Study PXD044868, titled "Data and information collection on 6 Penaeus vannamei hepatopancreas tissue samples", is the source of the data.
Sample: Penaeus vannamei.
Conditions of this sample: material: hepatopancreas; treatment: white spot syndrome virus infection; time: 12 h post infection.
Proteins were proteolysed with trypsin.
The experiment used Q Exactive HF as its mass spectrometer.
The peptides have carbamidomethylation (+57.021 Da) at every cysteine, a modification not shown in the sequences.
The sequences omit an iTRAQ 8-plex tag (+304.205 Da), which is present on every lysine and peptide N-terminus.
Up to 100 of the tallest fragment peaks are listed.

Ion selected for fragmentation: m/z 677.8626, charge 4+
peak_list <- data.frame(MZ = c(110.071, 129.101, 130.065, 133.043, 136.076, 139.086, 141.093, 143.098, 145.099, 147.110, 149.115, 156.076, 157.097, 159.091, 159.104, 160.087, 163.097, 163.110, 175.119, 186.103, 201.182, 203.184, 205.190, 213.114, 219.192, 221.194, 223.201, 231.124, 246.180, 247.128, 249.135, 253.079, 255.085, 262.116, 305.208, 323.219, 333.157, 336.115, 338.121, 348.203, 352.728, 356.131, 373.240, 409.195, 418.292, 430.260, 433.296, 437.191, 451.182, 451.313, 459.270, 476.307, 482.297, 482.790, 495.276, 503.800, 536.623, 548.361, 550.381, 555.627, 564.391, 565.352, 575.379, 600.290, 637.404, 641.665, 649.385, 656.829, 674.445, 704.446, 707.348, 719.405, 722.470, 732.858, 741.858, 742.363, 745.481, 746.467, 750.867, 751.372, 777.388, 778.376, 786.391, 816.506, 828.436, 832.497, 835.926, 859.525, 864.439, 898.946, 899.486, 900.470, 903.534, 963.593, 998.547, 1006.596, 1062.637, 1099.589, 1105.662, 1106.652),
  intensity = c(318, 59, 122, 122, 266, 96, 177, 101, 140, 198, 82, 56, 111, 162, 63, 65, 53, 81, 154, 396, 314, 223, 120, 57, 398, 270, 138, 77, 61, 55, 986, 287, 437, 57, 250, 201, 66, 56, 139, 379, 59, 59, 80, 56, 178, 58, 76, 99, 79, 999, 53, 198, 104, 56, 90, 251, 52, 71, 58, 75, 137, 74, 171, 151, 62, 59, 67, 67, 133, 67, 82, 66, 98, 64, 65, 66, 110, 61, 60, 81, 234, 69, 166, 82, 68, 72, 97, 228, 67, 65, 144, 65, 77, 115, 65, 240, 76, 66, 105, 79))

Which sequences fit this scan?
1) LLDN(+0.98)EGDHITSAVGCVGTIK (90%)

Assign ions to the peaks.
110.071 -> H immonium, 133.043 -> C(cam) immonium, 305.208 -> cleaved tag, 352.728 -> y4-H2O++, 418.292 -> b1, 451.313 -> y1, 564.391 -> y2, 600.290 -> b8++, 656.829 -> b9++, 704.446 -> y4-H2O, 707.348 -> b10++, 722.470 -> y4, 741.858 -> b11-H2O++, 742.363 -> b11-NH3++, 750.867 -> b11++, 751.372 -> b11++ 13C, 777.388 -> b12-H2O++, 786.391 -> b12++, 835.926 -> b13++, 864.439 -> b14++

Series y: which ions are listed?
y1, y2 and y4.

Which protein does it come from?
Beta-glucuronidase (C7M84_021841, A0A423S8R7), residues 189 to 208.